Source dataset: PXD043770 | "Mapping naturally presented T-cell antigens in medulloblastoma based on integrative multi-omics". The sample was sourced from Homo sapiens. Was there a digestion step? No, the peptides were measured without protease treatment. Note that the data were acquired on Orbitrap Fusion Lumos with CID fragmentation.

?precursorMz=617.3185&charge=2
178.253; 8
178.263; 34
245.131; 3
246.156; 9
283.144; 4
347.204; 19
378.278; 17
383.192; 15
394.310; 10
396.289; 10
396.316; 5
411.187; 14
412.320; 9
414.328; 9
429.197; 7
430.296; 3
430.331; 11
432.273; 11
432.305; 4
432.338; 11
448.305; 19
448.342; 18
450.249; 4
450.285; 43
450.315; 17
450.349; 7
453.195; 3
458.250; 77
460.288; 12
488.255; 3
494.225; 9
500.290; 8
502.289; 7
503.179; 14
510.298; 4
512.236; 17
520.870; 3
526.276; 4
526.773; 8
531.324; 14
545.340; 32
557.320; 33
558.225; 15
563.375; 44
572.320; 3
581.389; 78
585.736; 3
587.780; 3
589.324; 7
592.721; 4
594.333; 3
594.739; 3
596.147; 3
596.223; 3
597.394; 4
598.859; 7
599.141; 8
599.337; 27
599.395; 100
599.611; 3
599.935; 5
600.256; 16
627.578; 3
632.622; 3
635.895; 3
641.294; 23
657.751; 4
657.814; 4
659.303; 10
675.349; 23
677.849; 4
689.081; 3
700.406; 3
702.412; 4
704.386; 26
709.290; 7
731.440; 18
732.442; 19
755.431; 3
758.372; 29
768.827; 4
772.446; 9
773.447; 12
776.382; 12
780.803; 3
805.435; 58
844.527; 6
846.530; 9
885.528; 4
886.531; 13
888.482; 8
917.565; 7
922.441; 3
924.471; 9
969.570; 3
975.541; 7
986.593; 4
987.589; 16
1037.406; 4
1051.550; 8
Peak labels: 458.250 -> y3, 557.320 -> y4, 704.386 -> y5, 805.435 -> y6, 975.541 -> y8, 429.197 -> b4, 776.382 -> b7, 411.187 -> b4-H2O, 512.236 -> b5-H2O, 659.303 -> b6-H2O, 758.372 -> b7-H2O
Assignment: EEGITFVPRW
Assignment confidence: 0.99
Modifications: none; Formula: C58H84N14O16; Bond coverage: 5 of 9; Organism: Homo sapiens; Neutral mass: 1232.622 Da